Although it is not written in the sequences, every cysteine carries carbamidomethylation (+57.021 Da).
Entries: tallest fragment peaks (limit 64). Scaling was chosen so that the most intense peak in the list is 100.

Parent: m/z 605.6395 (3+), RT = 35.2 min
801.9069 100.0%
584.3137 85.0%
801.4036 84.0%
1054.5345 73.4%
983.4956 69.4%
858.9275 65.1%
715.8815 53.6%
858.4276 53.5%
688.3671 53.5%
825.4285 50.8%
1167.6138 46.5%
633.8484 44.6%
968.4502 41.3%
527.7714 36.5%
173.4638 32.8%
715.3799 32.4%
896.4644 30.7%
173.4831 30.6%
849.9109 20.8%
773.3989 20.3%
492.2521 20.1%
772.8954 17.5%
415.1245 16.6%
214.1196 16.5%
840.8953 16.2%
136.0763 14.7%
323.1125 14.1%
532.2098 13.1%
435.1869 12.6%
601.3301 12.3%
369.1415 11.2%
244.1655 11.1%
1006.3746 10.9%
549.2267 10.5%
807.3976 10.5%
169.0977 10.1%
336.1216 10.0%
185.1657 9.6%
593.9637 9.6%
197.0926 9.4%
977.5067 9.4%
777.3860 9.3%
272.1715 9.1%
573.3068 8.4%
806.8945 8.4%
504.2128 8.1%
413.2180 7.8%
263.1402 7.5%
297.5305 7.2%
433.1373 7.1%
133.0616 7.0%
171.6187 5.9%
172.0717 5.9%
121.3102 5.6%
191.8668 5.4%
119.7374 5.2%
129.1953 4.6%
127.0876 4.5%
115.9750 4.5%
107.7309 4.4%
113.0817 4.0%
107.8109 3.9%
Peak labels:
- 801.9069: y15++ isotope
- 584.3137: y11++
- 801.4036: y15++
- 1054.5345: y10
- 983.4956: y9
- 858.9275: y16++ isotope
- 715.8815: y13++ isotope
- 858.4276: y16++
- 688.3671: y6
- 825.4285: y7
- 1167.6138: y11
- 633.8484: y12++
- 527.7714: y10++
- 715.3799: y13++
- 896.4644: y8
- 849.9109: y16-NH3++
- 773.3989: y14++ isotope
- 492.2521: y9++
- 772.8954: y14++
- 214.1196: b2
- 136.0763: immonium Y
- 532.2098: b5-NH3
- 435.1869: GDYV internal
- 601.3301: y5
- 369.1415: b4-NH3
- 336.1216: GDY internal
- 197.0926: b2-NH3
- 272.1715: y2
- 413.2180: y7++
- 263.1402: YV internal
- 172.0717: NG internal
Proposed sequence: VNGDYVLASAHSSELPR
Posterior probability: 0.99
Competing matches: nothing close
Mods: none | Molecular formula: C78H123N23O27 | Precursor mass error: +0.4 ppm | Share of listed intensity explained: 76% | Backbone bonds with an ion: 13 of 16 | Protein's organism: Schizosaccharomyces japonicus | Residues the ladder does not order: S13-L15, P16-R17

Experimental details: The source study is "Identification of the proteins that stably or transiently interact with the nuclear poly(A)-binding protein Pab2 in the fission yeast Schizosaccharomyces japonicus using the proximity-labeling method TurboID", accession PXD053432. Source species: Schizosaccharomyces japonicus. Experimental condition: material: vegetative cells; genotype: parental strain (untagged); treatment: no bait (parental control); extract: streptavidin enrichment of biotinylated proteins. Digest: trypsin. The peptide ions were fragmented by HCD; the mass spectrometer was Orbitrap Fusion.